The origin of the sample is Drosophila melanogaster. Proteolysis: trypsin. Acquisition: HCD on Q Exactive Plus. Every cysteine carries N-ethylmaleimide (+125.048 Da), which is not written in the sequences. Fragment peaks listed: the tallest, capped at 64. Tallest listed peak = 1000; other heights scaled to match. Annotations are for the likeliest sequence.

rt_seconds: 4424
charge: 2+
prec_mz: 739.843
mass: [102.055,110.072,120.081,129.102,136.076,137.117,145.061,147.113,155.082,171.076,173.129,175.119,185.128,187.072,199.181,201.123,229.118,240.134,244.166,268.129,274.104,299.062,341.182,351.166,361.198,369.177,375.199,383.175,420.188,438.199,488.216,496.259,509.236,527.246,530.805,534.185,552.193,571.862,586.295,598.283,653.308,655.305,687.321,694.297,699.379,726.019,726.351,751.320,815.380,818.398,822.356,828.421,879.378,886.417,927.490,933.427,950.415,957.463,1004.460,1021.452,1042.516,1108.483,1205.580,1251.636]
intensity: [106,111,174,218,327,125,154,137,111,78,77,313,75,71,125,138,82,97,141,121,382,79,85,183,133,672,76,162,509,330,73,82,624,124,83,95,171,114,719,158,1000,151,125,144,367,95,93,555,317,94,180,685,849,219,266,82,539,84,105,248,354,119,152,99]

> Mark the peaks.
102.06 = immonium E; 136.08 = immonium Y; 145.06 = b2; 175.12 = y1; 274.10 = b3; 375.20 = y3; 534.19 = b5-H2O; 552.19 = b5; 586.30 = y5; 687.32 = y12-H2O^2; 699.38 = y6; 828.42 = y7; 927.49 = y8; 1042.52 = y9; 1205.58 = y10

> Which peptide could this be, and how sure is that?
SGEYDVELPNAER - 99%

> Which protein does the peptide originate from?
Polypeptide N-acetylgalactosaminyltransferase 5 (Pgant5, Q6WV17), residues 54 to 66.